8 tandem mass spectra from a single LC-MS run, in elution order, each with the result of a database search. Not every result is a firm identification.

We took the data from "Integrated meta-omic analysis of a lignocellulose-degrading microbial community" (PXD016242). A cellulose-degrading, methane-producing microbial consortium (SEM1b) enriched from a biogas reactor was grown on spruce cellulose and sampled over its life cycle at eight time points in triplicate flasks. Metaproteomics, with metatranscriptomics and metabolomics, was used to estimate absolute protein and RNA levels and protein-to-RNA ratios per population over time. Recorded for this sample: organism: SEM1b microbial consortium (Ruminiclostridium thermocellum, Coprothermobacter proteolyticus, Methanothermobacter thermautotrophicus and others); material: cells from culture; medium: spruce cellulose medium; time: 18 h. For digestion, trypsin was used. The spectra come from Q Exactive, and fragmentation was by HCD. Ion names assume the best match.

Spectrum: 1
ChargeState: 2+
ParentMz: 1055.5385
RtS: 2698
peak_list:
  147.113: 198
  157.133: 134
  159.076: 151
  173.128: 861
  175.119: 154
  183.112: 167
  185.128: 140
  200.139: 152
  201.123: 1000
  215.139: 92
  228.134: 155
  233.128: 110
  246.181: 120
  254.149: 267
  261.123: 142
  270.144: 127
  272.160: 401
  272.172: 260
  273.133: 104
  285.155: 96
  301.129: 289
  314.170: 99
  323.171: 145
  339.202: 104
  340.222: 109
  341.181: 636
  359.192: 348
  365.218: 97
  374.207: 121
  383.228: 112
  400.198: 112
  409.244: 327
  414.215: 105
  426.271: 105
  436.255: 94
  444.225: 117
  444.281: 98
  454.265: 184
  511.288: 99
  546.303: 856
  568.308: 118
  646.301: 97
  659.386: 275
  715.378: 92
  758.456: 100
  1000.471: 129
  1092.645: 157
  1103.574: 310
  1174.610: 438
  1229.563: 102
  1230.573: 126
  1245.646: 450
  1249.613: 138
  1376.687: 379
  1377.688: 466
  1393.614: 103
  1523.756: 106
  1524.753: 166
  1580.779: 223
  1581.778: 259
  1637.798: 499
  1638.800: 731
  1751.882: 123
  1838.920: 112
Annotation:
147.11 → y1+
246.18 → y2+
409.24 → y3+
546.30 → y4+
659.39 → y5+
758.46 → y6+
1103.57 → y9+
1174.61 → y10+
1245.65 → y11+
1376.69 → y12+
1523.76 → y13+
1580.78 → y14+
1637.80 → y15+
201.12 → b2+
272.16 → b3+
359.19 → b4+
183.11 → b2-H2O+
254.15 → b3-H2O+
341.18 → b4-H2O+
454.27 → b5-H2O+
511.29 → b6-H2O+
568.31 → b7-H2O+
715.38 → b8-H2O+
173.13 → a2+
157.13 → internal LA-CO
159.08 → internal AS
185.13 → internal LA
228.13 → internal LGG
273.13 → internal HY-CO
301.13 → internal HY
400.20 → internal HYV
414.22 → internal IHY
1377.69 → y12+ isotope
1524.75 → y13+ isotope
1581.78 → y14+ isotope
1638.80 → y15+ isotope
Interpretation: SLASLGGFMAASEEVIHYVK as its M+1 isotope
Confidence in the match: firm, 99%
PTMs: none; Calculated mass: 2108.0612 Da; Intensity explained: 77%; Protein match: Putative 8-amino-7-oxononanoate synthase/2-amino-3-ketobutyrate coenzyme A ligase (Cst_c23550, L7VM73); Species: Thermoclostridium stercorarium; Precursor neutral mass: 2109.062 Da (M+1 peak); Stretches of unproven order: S1-L2, S12-E14

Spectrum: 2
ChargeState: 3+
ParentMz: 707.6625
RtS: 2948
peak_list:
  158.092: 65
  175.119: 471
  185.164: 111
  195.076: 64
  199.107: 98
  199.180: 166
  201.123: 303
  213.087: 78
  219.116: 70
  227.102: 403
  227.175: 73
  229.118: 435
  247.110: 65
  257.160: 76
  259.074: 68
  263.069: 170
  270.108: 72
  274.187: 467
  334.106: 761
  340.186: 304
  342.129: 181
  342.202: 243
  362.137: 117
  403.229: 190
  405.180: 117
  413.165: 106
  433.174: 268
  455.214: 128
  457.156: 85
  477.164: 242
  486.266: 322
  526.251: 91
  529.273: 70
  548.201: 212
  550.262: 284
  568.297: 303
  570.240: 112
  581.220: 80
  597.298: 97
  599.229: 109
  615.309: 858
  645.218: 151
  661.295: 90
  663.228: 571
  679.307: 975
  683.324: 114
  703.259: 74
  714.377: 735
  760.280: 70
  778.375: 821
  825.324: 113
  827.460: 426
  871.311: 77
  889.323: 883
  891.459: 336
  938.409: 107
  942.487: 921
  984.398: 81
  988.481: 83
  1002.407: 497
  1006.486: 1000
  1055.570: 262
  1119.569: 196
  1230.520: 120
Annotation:
175.12 → y1+
274.19 → y2+
403.23 → y3+
550.26 → y4+
679.31 → y5+
778.38 → y6+
891.46 → y7+
1119.57 → y9+
889.32 → b8+
1002.41 → b9+
1230.52 → b11+
158.09 → y1-NH3+
257.16 → y2-NH3+
486.27 → y4-CH4SO+
615.31 → y5-CH4SO+
661.30 → y5-H2O+
714.38 → y6-CH4SO+
827.46 → y7-CH4SO+
1055.57 → y9-CH4SO+
871.31 → b8-H2O+
984.40 → b9-H2O+
342.20 → internal LVE
Interpretation: TDMVDDPDLVELVEM[+15.9949]EVR
Confidence in the match: fair, 75%
Lower-ranked matches: another sequence or form, speculative, 25%
Precursor neutral mass: 2119.966 Da

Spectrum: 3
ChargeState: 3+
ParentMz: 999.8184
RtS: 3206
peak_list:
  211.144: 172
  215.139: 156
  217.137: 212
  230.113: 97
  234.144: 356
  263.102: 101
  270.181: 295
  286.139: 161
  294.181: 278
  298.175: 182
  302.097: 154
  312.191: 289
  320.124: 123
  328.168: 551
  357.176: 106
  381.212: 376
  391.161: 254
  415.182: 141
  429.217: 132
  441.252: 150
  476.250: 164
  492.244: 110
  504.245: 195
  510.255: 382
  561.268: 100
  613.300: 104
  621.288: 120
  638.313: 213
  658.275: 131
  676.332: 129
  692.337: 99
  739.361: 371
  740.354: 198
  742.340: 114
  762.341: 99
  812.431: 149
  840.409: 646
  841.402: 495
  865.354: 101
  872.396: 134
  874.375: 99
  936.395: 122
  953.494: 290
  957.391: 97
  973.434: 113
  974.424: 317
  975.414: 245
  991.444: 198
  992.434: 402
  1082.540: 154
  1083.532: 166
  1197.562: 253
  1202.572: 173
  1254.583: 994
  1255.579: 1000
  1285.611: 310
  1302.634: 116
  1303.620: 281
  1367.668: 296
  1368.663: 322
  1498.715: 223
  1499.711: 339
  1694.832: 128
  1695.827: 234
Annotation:
234.14 → y2+
381.21 → y3+
510.26 → y4+
638.31 → y5+
739.36 → y6+
840.41 → y7+
953.49 → y8+
1082.54 → y9+
1197.56 → y10+
1254.58 → y11+
1367.67 → y12+
1498.72 → y13+
1694.83 → y15+
391.16 → b4+
504.25 → b5+
561.27 → b6+
762.34 → b8+
992.43 → b10+
1202.57 → b12+
1303.62 → b13+
492.24 → y4-H2O+
621.29 → y5-NH3+
974.42 → b10-H2O+
1285.61 → b13-H2O+
476.25 → a5+
211.14 → internal PI
215.14 → internal IT
230.11 → internal TQ
263.10 → internal FD
286.14 → internal DLG
294.18 → internal TPI-H2O
298.18 → internal TPV
302.10 → internal GDE
312.19 → internal TPI
320.12 → internal GFD
328.17 → internal PVM
415.18 → internal SQ[+0.9840]TP
429.22 → internal TPVM
441.25 → internal PVMI
613.30 → internal PVMIGD
1255.58 → y11+ isotope
1368.66 → y12+ isotope
1499.71 → y13+ isotope
1695.83 → y15+ isotope
Interpretation: AGFDLGNSQ[+0.9840]TPITPVMIGDEITTQEFSK
Confidence in the match: tentative, 45%
Lower-ranked matches: AGFDLGNSQTPITPVMIGDEITTQEFSK as its M+1 isotope, speculative, 25%; another sequence or form, speculative, 30%
Precursor neutral mass: 2996.433 Da

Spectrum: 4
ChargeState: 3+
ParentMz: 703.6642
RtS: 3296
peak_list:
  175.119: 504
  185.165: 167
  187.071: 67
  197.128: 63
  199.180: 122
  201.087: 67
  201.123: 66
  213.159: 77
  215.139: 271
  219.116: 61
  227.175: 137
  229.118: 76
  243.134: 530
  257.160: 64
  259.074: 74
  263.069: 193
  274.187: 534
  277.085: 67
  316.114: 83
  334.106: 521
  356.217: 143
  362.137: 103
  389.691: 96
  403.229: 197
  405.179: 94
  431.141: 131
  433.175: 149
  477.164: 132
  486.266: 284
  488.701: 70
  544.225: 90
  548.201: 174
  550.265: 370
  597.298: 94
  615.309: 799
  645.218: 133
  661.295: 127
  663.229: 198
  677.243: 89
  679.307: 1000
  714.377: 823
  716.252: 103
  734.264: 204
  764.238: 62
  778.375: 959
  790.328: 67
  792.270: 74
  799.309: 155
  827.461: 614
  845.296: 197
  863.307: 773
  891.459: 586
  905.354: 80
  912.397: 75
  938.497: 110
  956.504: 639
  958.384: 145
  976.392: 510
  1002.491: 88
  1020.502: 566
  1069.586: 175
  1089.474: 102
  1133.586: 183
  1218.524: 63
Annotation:
175.12 → y1+
274.19 → y2+
403.23 → y3+
550.27 → y4+
679.31 → y5+
778.38 → y6+
389.69 → y6++
891.46 → y7+
1020.50 → y8+
677.24 → b6+
1089.47 → b10+
1218.52 → b11+
257.16 → y2-NH3+
486.27 → y4-CH4SO+
615.31 → y5-CH4SO+
661.30 → y5-H2O+
714.38 → y6-CH4SO+
827.46 → y7-CH4SO+
956.50 → y8-CH4SO+
1002.49 → y8-H2O+
316.11 → internal DAE
431.14 → internal DDAE
Interpretation: TDMVDDAELVELVEM[+15.9949]EVR
Confidence in the match: tentative, 50%
Lower-ranked matches: TDMVDDAEVLELVEM[+15.9949]EVR, speculative, 25%; another sequence or form, speculative, 25%
Precursor neutral mass: 2107.971 Da

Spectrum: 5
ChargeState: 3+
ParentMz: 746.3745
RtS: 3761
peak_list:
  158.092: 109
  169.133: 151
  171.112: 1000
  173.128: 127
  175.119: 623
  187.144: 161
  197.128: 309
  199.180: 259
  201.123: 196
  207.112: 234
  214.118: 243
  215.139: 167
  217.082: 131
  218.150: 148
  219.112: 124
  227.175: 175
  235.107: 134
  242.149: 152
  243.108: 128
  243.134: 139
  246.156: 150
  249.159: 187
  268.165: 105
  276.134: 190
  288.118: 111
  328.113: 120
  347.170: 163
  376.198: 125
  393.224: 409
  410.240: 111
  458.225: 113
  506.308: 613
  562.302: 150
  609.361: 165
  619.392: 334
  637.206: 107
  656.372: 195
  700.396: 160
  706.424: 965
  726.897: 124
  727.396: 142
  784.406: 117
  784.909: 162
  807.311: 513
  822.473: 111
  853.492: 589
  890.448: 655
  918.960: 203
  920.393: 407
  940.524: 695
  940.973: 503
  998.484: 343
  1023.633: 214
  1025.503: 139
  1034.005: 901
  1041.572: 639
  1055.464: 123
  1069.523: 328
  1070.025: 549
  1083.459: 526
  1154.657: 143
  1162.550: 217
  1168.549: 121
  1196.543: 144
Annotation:
175.12 → y1+
246.16 → y2+
393.22 → y3+
506.31 → y4+
619.39 → y5+
706.42 → y6+
853.49 → y7+
940.52 → y8+
1041.57 → y9+
1154.66 → y10+
784.41 → y13++
890.45 → y15++
940.97 → y16++
998.48 → y17++
1034.01 → y18++
1069.52 → y19++
171.11 → b2+
242.15 → b3+
458.23 → b5+
807.31 → b8+
920.39 → b9+
1083.46 → b10+
1196.54 → b11+
158.09 → y1-NH3+
376.20 → y3-NH3+
1055.46 → a10+
1168.55 → a11+
173.13 → internal SI-CO
187.14 → internal LT-CO
197.13 → internal LT-H2O
199.18 → internal IL-CO
201.12 → internal SI
207.11 → internal SF-CO
215.14 → internal LT
217.08 → internal DT
219.11 → internal FA
227.18 → internal IL
235.11 → internal SF
288.12 → internal ADT
784.91 → y13++ isotope
1070.03 → y19++ isotope
Interpretation: VAADTPDDIYLTSFSILFAR plus a sodium ion in place of a proton (+21.982 Da), site not determined
Confidence in the match: good, 90%
Protein match: Small GTP-binding protein (Cthe_0042, A3DBF4); Species: Acetivibrio thermocellus; Precursor neutral mass: 2236.102 Da

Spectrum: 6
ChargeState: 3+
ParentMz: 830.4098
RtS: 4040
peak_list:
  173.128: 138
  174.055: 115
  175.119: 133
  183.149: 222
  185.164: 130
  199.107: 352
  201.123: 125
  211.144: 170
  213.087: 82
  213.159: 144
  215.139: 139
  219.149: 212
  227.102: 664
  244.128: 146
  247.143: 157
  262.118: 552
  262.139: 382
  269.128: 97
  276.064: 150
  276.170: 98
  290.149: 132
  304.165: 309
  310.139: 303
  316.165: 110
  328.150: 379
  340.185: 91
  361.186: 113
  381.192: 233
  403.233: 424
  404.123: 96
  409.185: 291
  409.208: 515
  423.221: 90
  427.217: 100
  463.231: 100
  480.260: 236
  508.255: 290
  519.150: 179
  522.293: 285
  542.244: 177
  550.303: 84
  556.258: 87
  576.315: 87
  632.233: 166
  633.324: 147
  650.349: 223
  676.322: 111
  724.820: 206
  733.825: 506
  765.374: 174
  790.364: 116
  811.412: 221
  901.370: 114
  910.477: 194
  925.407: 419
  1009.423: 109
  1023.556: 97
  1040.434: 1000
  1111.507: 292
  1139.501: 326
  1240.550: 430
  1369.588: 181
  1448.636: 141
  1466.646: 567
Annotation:
262.14 → y2+
409.21 → y3+
522.29 → y4+
650.35 → y5+
765.37 → y6+
925.41 → y7+
1040.43 → y8+
1139.50 → y9+
1240.55 → y10+
1369.59 → y11+
1466.65 → y12+
733.83 → y12++
790.36 → y13++
262.12 → b3+
409.19 → b4+
508.26 → b5+
811.41 → b7+
910.48 → b8+
1023.56 → b9+
244.13 → y2-H2O+
633.32 → y5-NH3+
1448.64 → y12-H2O+
724.82 → y12-H2O++
381.19 → a4+
480.26 → a5+
173.13 → internal TV-CO
183.15 → internal LP-CO
185.16 → internal LV-CO
199.11 → internal PE-CO
201.12 → internal TV
211.14 → internal LP
213.16 → internal LV
219.15 → internal FV-CO
227.10 → internal PE
247.14 → internal FV
276.06 → internal DC[+57.0215]
276.17 → internal W[+3.9949]L-CO
290.15 → internal VW[+3.9949]
304.17 → internal W[+3.9949]L
310.14 → internal PET-H2O
328.15 → internal PET
340.19 → internal LPE
403.23 → internal VW[+3.9949]L
404.12 → internal C[+57.0215]DQ
427.22 → internal PETV
519.15 → internal DC[+57.0215]DQ
542.24 → internal PETVD
550.30 → internal FVW[+3.9949]L
Interpretation: GGFFVW[+3.9949]LVLPETVDC[+57.0215]DQLFDK
Confidence in the match: fair, 75%
Lower-ranked matches: another sequence or form, speculative, 25%
Precursor neutral mass: 2488.208 Da

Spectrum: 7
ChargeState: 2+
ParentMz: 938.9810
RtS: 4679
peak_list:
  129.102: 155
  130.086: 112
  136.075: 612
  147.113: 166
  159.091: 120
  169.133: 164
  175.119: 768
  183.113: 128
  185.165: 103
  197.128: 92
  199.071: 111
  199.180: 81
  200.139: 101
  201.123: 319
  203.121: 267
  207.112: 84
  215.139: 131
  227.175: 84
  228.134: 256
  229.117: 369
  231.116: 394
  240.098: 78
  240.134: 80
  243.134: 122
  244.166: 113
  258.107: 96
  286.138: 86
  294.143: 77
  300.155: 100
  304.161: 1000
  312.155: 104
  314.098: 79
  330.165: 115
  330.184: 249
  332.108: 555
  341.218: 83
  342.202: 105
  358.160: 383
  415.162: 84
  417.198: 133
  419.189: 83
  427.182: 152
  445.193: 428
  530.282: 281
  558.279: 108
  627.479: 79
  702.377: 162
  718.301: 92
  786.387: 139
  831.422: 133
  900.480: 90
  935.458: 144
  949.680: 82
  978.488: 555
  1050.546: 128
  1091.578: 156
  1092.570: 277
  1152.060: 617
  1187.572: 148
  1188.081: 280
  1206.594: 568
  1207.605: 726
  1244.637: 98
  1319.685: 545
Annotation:
175.12 → y1+
304.16 → y2+
419.19 → y3+
702.38 → y6+
831.42 → y7+
978.49 → y8+
1091.58 → y9+
1206.59 → y10+
1319.69 → y11+
229.12 → b2+
330.17 → b3+
445.19 → b4+
558.28 → b5+
786.39 → b7+
312.16 → b3-H2O+
427.18 → b4-H2O+
201.12 → a2+
417.20 → a4+
530.28 → a5+
300.16 → internal EAV
314.10 → internal N[+0.9840]TD-H2O
332.11 → internal N[+0.9840]TD
342.20 → internal DII
358.16 → internal IDE
1207.61 → y10+ isotope
Interpretation: LN[+0.9840]TDIIDIFEAVIDER
Confidence in the match: firm, 98%
PTMs: deamidation on N2; Calculated mass: 1875.9466 Da; Mass error: +0.5 ppm; Intensity explained: 56%; Protein match: Phosphoribosylamine--glycine ligase (purD, A3DEU8); Species: Acetivibrio thermocellus; Precursor neutral mass: 1875.947 Da; Stretches of unproven order: L1-N2, A11-I13

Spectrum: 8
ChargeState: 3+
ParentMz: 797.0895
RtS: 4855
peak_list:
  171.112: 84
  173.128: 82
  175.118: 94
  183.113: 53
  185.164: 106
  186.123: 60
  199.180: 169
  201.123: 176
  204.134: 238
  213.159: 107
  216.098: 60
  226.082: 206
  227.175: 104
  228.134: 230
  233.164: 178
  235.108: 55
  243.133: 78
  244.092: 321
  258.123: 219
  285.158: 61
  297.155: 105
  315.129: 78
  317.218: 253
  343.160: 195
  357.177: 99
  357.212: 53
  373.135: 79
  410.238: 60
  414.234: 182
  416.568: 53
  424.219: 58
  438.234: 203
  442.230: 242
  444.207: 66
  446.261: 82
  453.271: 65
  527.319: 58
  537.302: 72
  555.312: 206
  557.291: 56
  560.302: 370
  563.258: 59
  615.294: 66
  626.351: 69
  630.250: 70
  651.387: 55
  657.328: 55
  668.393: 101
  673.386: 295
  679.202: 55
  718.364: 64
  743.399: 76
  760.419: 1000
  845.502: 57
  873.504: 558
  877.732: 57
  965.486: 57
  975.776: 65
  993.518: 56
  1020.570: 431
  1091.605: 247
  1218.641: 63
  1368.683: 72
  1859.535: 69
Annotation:
204.13 → y2+
317.22 → y3+
446.26 → y4+
560.30 → y5+
673.39 → y6+
760.42 → y7+
873.50 → y8+
1020.57 → y9+
1091.61 → y10+
171.11 → b2+
228.13 → b3+
343.16 → b4+
442.23 → b5+
555.31 → b6+
668.39 → b7+
1368.68 → b13+
186.12 → y2-H2O+
743.40 → y7-NH3+
424.22 → b5-H2O+
537.30 → b6-H2O+
414.23 → a5+
527.32 → a6+
173.13 → internal LS-CO
183.11 → internal LS-H2O
185.16 → internal VL-CO
199.18 → internal LI-CO
201.12 → internal LS
213.16 → internal VL
216.10 → internal EN-CO
226.08 → internal EN-H2O
227.18 → internal LI
243.13 → internal EL
244.09 → internal EN
258.12 → internal AW
315.13 → internal NEA
357.18 → internal LNE
373.14 → internal ENE
444.21 → internal SLNE
Interpretation: GLGDVLIAWENEAFLSLNELGK as its M+1 isotope
Confidence in the match: firm, 99%
PTMs: none; Calculated mass: 2387.2373 Da; Intensity explained: 79%; Protein match: Sulfate ABC transporter, periplasmic sulfate-binding protein (Cthe_2531, A3DIF4); Species: Acetivibrio thermocellus; Precursor neutral mass: 2388.247 Da (M+1 peak); Stretches of unproven order: G1-L2, A8-E12, G21-K22